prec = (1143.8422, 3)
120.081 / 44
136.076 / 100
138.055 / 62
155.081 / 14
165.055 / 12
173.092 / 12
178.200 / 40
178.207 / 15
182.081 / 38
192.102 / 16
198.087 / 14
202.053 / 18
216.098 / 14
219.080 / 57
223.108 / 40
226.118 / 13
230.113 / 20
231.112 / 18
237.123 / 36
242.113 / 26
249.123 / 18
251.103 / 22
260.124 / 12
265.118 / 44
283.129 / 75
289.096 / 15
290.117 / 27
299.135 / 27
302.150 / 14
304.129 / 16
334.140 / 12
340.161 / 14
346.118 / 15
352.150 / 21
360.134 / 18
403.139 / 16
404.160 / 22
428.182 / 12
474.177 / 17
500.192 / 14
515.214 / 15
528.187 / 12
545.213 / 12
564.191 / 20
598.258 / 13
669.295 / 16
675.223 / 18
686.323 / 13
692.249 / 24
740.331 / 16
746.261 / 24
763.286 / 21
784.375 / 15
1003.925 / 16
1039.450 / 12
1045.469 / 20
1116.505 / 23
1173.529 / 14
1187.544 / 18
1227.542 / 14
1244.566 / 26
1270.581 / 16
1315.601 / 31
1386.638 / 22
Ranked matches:
1) AM[+15.9949]ANC[+57.0215]QAAQGQYVHTGSSGAAATQSLFTASYTY: 90%
Modifications: oxidation on M2 and carbamidomethylation on C5; Elemental formula: C145H217N41O52S2; Precursor mass error: +0.3 ppm; Cleavages seen: 10 of 32; Order not shown by the fragments: A1-M2, A8-A20, A22-Y31
Peak annotations: 136.076 Imm-Y | 283.129 y2 | 219.080 b2 | 265.118 y2-H2O | 120.081 Imm-F | 182.081 y1 | 290.117 b3 | 242.113 int(TAS-H2O) | 692.249 b6 | 746.261 b7-NH3 | 404.160 b4 | 763.286 b7 | 352.150 int(SYT) | 564.191 b5 | 360.134 int(C[+57.0215]QA) | 675.223 b6-NH3 | 474.177 int(ANC[+57.0215]Q) | 403.139 int(NC[+57.0215]Q) | 1003.925 b20^2 | 515.214 y4-H2O | 346.118 int(ANC[+57.0215]) | 216.098 int(SGA) | 340.161 b4-CH4SO | 500.192 b5-CH4SO | 198.087 int(SGA-H2O) | 155.081 b2-CH4SO | 226.118 b3-CH4SO | 1039.450 b21^2 | 334.140 int(SYT-H2O) | 428.182 y3-H2O | 260.124 int(TAS)

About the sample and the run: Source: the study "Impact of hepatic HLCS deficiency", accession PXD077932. Source species: Mus musculus. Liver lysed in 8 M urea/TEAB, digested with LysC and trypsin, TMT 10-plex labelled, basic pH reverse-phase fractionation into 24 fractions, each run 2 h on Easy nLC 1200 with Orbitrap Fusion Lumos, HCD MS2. Sample conditions: run type: fraction series; material: liver; genotype: Hlcs floxed; time: 24 h fasted; tmt mix: eGFP-injected control and iCre-injected Hlcs liver knockout; fraction: 20. The proteins underwent trypsin digestion. Precursors were fragmented using HCD; instrument: Orbitrap Fusion Lumos.